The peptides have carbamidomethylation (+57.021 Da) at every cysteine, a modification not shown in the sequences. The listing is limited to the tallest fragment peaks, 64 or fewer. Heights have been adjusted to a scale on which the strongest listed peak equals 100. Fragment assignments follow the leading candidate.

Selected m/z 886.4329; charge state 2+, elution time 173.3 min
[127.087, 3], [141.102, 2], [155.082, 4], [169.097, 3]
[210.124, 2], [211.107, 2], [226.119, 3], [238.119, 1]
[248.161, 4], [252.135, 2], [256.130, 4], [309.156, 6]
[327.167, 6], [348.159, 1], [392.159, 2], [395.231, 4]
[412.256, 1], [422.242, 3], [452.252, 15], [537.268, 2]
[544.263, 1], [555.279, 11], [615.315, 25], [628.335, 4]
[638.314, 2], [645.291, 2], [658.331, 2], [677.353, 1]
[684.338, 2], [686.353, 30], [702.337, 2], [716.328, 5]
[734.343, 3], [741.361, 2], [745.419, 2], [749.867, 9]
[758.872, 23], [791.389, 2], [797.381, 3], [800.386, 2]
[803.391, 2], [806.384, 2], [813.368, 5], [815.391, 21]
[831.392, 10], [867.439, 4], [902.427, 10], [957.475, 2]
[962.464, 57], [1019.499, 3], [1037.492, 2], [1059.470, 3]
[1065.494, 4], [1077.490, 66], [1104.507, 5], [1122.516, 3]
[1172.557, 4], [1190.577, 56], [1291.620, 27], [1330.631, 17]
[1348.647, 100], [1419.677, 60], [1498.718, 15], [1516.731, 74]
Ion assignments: y2+ +TK at 248.161 | y3+ +F at 395.231 | y4+ +G at 452.252 | y5+ +Y at 615.315 | y6+ +A at 686.353 | y7+ +E at 815.391 | y8+ +F at 962.464 | y9+ +D at 1077.490 | y10+ +L at 1190.577 | y11+ +T at 1291.620 | y12+ +G at 1348.647 | y13+ +A at 1419.677 | y14+ +P at 1516.731 | y14++ at 758.872 | b2+ +GP at 155.082 | b3+ +T at 256.130 | b10+ at 957.475 | y7-H2O+ at 797.381 | y9-H2O+ at 1059.470 | y10-H2O+ at 1172.557 | y12-H2O+ at 1330.631 | y14-H2O+ at 1498.718 | y14-H2O++ at 749.867 | y15-H2O++ at 800.386 | b3-H2O+ at 238.119 | a2+ at 127.087 | internal PA-CO at 141.102 | internal PA at 169.097 | internal PAG at 226.119 | internal TPAG at 327.167 | internal FEA at 348.159 | internal PAGTLD at 555.279
Proposed peptide: GPTPAGTLDFEAYGFTK (99%)
PTMs: none | Formula: C82H118N18O26 | Precursor mass error: +2.7 ppm | Measured neutral mass: 1770.851 Da | Order taken from the database: G1-P2, T16-K17

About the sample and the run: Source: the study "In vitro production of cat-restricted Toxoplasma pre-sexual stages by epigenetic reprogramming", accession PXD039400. The study covers Homo sapiens and Toxoplasma gondii RH. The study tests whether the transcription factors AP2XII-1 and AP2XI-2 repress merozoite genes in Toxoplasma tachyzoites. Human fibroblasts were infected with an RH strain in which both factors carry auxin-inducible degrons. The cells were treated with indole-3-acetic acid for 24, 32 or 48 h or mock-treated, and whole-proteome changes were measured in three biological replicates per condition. Sample conditions: strain: RH AP2XII-1 mAID / AP2XI-2 mAID; material: infected human foreskin fibroblast cells; genotype: AP2XII-1 and AP2XI-2 conditional double knockdown (auxin-inducible degron); treatment: indole-3-acetic acid (AP2 depletion); time: 48 h; medium: DMEM with 10% fetal bovine serum. The enzyme used for digestion was trypsin. The measurements were made on Q Exactive HF.